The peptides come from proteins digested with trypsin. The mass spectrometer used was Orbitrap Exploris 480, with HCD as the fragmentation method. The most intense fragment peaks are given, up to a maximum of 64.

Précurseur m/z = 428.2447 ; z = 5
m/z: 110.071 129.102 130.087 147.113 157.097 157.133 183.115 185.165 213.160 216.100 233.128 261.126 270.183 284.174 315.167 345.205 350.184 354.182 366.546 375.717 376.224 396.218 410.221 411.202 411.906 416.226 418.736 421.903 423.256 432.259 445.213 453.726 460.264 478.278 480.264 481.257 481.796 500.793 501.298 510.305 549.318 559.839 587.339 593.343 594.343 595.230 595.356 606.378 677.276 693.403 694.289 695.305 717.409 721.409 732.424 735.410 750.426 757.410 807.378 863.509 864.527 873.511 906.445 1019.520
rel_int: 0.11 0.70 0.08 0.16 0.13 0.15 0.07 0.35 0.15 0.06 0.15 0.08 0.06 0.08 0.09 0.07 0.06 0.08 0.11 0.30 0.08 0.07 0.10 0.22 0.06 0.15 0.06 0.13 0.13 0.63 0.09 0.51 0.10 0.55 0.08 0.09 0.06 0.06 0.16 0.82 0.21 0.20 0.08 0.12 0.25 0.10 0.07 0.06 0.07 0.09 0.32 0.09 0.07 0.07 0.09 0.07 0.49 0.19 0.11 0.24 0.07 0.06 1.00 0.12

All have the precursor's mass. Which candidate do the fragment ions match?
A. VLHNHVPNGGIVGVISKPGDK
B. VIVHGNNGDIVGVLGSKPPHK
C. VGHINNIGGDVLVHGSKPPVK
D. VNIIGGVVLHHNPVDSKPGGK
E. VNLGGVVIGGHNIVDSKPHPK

B.

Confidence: 99%
Matched peaks: [(110.071, "imm(H)"), (129.102, "y_1-H2O"), (130.087, "y_1-NH3"), (147.113, "y_1"), (157.097, "int VG"), (185.165, "a_2"), (213.160, "b_2"), (270.183, "int IVG"), (284.174, "y_2"), (375.717, "y_7++"), (423.256, "y_8-H2O++"), (432.259, "y_8++"), (445.213, "b_9-NH3++"), (453.726, "b_9++"), (460.264, "y_4-H2O"), (478.278, "y_4"), (481.796, "y_9++"), (501.298, "y_10-H2O++"), (510.305, "y_10++"), (559.839, "y_11++"), (606.378, "y_5"), (693.403, "y_6"), (750.426, "y_7"), (757.410, "b_16-H2O++"), (863.509, "y_8"), (906.445, "b_9"), (1019.520, "b_10")]